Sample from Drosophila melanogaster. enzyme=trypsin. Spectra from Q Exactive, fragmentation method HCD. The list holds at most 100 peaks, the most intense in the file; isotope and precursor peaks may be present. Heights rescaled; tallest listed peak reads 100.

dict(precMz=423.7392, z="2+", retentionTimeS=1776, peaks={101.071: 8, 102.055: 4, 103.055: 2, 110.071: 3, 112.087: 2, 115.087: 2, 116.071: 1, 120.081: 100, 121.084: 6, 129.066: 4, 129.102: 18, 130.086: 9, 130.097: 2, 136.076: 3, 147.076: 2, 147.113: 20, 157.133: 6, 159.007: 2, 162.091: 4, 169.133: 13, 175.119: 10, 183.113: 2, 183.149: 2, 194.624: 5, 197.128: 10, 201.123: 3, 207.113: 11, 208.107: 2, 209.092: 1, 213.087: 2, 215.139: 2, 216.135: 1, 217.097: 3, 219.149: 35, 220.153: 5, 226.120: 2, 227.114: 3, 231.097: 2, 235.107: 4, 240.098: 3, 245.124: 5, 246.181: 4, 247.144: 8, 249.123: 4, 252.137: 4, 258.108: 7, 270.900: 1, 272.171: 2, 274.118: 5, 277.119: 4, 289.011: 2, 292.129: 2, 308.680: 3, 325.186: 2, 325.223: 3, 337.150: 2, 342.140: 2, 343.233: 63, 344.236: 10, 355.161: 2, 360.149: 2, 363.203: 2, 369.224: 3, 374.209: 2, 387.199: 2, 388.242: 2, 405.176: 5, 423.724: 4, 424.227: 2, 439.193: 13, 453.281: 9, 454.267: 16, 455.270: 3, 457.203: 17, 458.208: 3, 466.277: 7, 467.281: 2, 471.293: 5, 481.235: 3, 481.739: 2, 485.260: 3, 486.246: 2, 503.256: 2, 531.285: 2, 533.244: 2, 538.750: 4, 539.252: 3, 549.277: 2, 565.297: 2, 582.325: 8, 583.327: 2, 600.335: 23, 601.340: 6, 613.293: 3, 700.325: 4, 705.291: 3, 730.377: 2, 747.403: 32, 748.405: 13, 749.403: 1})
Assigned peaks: immonium Q = 101.071, immonium E = 102.055, immonium F = 120.081, immonium F 13C = 121.084, y1-18 = 129.102, y1-17 = 130.086, y1 = 147.113, internal PV-28 = 169.133, internal PV = 197.128, a2 = 219.149, a2 13C = 220.153, internal QP = 226.120, internal EQ-18 = 240.098, y2 = 246.181, b2 = 247.144, internal FE-28 = 249.123, internal EQ = 258.108, internal FE = 277.119, internal QPV = 325.186, y3-18 = 325.223, internal EQP-18 = 337.150, y3 = 343.233, y3 13C = 344.236, internal EQP = 355.161, y6(2+) = 374.209, internal FEQ = 405.176, y4-18 = 453.281, y4-17 = 454.267, y4-17 13C = 455.270, y4 = 471.293, y5-18 = 582.325, y5-18 13C = 583.327, y5 = 600.335, y5 13C = 601.340, y6-17 = 730.377, y6 = 747.403, y6 13C = 748.405, y6 13C2 = 749.403
First choice: VFEQPVK (confidence 0.99)
Chemical formula: C40H63N9O11
Calculated monoisotopic mass: 845.4647 Da
Precursor mass error: -1.0 ppm
Share of listed intensity explained: 70%
Bonds covered: 6 of 6
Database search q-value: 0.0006